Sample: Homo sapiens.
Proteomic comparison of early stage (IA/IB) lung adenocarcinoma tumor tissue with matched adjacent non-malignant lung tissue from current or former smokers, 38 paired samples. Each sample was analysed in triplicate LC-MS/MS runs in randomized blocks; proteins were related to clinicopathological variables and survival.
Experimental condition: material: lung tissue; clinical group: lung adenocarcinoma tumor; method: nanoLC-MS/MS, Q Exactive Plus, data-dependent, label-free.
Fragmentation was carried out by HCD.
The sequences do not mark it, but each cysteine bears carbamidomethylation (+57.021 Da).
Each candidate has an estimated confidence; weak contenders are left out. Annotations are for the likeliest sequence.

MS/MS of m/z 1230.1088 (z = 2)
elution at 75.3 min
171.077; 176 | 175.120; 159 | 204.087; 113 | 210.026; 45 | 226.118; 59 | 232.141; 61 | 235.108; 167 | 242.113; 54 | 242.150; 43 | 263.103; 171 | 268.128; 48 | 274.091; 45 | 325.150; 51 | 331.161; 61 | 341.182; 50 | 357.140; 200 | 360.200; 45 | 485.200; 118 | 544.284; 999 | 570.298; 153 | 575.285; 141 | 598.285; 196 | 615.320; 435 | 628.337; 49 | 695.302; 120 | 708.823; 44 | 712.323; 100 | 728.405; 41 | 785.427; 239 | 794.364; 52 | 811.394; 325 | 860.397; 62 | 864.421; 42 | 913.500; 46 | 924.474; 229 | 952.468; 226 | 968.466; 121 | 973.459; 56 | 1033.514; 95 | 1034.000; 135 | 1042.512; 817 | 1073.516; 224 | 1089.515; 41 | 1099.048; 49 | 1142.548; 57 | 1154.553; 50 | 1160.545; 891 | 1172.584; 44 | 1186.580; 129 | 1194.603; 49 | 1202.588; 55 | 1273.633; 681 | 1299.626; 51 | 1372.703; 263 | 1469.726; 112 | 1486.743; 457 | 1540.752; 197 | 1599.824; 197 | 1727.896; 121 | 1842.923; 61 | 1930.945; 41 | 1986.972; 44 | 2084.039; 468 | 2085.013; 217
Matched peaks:
ion	m/z
y1 +R	175.120
y2 +G	232.141
y3 +Q	360.200
y5 +PS	544.284
y6 +A	615.320
y7 +L	728.405
y8 +G	785.427
y10 +CQ	1073.516
y11 +S	1160.545
y12 +I	1273.633
y13 +V	1372.703
y14 +N	1486.743
y15 +L	1599.824
y16 +Q	1727.896
y17 +D	1842.923
y19 +GS	1986.972
y20 +P	2084.039
y20 2+	1042.512
y21 2+ +I	1099.048
y22 2+ +F	1172.584
b2 +DF	263.103
b9	973.459
b11 +NV	1186.580
y11-H2O	1142.548
y14-NH3	1469.726
y20-H2O 2+	1033.514
y20-NH3 2+	1034.000
a2	235.108
PGS internal	242.113
QL internal	242.150
PGSD internal	357.140
PGSDQ internal	485.200
PGSDQL internal	598.285
Proposed peptides:
1) DFIPGSDQLNVISCQGLAPSQGR (near certain, 99%)
Molecular formula: C104H167N31O36S
Share of listed intensity explained: 72%
Bonds covered: 19 of 22
Protein: Collagen alpha-1(VI) chain (COL6A1, P12109)
Residues: 761-783
Protein's organism: Homo sapiens
Observed mass: 2458.203 Da
Residues the ladder does not order: G5-S6, C14-Q15, P19-S20